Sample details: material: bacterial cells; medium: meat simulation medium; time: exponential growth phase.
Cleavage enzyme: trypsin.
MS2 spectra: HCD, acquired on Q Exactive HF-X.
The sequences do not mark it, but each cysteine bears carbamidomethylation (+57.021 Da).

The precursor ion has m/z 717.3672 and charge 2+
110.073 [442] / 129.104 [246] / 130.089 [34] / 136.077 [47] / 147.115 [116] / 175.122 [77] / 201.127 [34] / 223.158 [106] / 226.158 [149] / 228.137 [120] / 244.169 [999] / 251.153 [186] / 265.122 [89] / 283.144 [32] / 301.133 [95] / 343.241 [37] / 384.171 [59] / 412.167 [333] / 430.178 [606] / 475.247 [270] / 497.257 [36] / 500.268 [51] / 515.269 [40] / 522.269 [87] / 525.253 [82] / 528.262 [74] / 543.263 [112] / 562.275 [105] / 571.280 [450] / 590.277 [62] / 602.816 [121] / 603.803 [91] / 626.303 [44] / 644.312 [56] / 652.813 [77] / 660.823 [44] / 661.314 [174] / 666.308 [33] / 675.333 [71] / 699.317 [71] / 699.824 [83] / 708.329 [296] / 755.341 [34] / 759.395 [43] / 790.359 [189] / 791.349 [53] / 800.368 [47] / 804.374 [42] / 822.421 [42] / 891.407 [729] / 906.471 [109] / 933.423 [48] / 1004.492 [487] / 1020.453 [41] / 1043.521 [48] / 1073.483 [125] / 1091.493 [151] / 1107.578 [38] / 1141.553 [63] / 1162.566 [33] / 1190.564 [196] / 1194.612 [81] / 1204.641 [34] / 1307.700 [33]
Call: LNYHFEESAVPK, secure
Modified residues: none; Formula: C66H96N16O20; Calculated monoisotopic mass: 1432.6987 Da; Explained intensity: 39%; Bonds covered: 11 of 11; From protein: Uncharacterized protein (CKN69_07385, A0A2R8A3B3); Location: 27-38; Neutral mass: 1432.720 Da
Fragment ions: 147.115 -> y1, 244.169 -> y2, 343.241 -> y3, 759.395 -> y7, 906.471 -> y8, 1043.521 -> y9, 522.269 -> y9(2+), 603.803 -> y10(2+), 660.823 -> y11(2+), 228.137 -> b2, 528.262 -> b4, 675.333 -> b5, 804.374 -> b6, 933.423 -> b7, 1020.453 -> b8, 1091.493 -> b9, 1190.564 -> b10, 644.312 -> b11(2+), 129.104 -> y1-H2O, 130.089 -> y1-NH3, 226.158 -> y2-H2O, 1073.483 -> b9-H2O, 500.268 -> a4, 1162.566 -> a10, 110.073 -> immonium H, 136.077 -> immonium Y
Likely also present: EYHLTEADWNR, charge 2, m/z 717.34; its peaks: 175.122 -> y1, 430.178 -> b3, 475.247 -> y3, 543.263 -> b4, 590.277 -> y4, 661.314 -> y5, 790.359 -> y6, 891.407 -> y7, 1004.492 -> y8, 1141.553 -> y9